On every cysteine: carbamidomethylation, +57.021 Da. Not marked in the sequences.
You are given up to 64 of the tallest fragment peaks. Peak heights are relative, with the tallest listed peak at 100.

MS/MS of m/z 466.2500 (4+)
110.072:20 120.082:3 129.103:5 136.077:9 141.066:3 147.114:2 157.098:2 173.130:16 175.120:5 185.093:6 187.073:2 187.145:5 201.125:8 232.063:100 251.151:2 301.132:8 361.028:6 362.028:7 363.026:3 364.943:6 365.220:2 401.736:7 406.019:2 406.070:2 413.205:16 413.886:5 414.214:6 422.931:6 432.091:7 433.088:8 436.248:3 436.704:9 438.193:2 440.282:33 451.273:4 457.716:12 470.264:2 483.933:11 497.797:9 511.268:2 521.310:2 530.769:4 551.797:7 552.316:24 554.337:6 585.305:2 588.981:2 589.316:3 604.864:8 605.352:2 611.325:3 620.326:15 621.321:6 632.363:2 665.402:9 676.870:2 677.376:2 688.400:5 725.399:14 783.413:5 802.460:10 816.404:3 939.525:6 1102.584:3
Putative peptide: PSIDPLHYHHLTYIR
ID confidence: 99%
Lower-ranked matches: none found
Mods: none | Chemical formula: C87H128N24O22 | Precursor mass error: +4.0 ppm | Matched intensity: 39% | Protein: Osteomodulin (OMD, Q99983) | Neutral mass: 1860.971 Da | Residues the ladder does not order: I3-D4, Y13-I14
What each peak is:
110.07	immonium H
136.08	immonium Y
157.10	a(2)
175.12	y(1)
185.09	b(2)
401.74	y(6)(2+)
413.21	b(4)
413.89	y(9)(3+)
414.21	internal-LHY
438.19	internal-HYH
451.27	y(3)
470.26	y(7)(2+)
483.93	y(11)(3+)
511.27	internal-PLHY
530.77	b(9)(2+)
551.80	y(8)(2+)
552.32	y(4)
588.98	y(14)(3+)
589.32	y(14)(3+)+i
611.33	y(9)-18(2+)
620.33	y(9)(2+)
665.40	y(5)
676.87	y(10)(2+)
677.38	y(10)(2+)+i
725.40	y(11)(2+)
802.46	y(6)
939.53	y(7)
1102.58	y(8)

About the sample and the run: Biological source: Homo sapiens. The spectra were recorded with HCD fragmentation.